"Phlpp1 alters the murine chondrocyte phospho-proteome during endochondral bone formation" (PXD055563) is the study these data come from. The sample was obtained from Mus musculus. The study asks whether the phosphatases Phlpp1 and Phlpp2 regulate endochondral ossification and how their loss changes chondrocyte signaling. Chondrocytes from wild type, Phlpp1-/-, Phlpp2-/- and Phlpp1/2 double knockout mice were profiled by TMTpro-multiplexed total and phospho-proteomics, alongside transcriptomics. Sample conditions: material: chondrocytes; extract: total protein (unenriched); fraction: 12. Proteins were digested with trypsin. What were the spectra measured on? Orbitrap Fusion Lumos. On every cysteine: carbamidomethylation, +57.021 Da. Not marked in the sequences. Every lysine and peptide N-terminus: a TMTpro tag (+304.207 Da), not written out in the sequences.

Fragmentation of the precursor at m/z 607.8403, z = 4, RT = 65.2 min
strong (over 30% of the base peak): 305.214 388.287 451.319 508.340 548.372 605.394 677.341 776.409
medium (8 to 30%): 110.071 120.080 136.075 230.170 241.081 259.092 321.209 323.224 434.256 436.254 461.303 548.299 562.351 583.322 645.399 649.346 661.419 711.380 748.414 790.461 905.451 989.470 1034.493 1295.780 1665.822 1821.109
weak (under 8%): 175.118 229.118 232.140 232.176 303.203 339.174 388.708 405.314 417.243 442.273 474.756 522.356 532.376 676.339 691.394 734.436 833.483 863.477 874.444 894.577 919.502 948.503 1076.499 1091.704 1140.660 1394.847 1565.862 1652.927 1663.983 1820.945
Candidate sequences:
1) ENEVEEVKEEGPK | 99%
PTMs: only the fixed ones | Formula: C87[13C]21H177N19[15N]6O36 | Calculated mass: 2427.3315 Da | Precursor mass error: +0.3 ppm | Bond coverage: 12 of 12 | Species: Mus musculus | Observed mass: 2427.332 Da
Peak identities: 229.12 = internal-EV; 241.08 = internal-EE-H2O; 259.09 = internal-EE; 303.20 = y3(2+); 305.21 = whole tag; 434.26 = b1; 451.32 = y1; 532.38 = internal-VK; 548.30 = b2; 548.37 = y2; 562.35 = internal-KE; 605.39 = y3; 649.35 = a3; 661.42 = internal-EVK; 677.34 = b3; 691.39 = internal-KEE; 734.44 = y4; 748.41 = a4; 776.41 = b4; 790.46 = internal-EEVK; 863.48 = y5; 905.45 = b5; 1034.49 = b6; 1295.78 = y6; 1394.85 = y7; 1565.86 = b8; 1652.93 = y9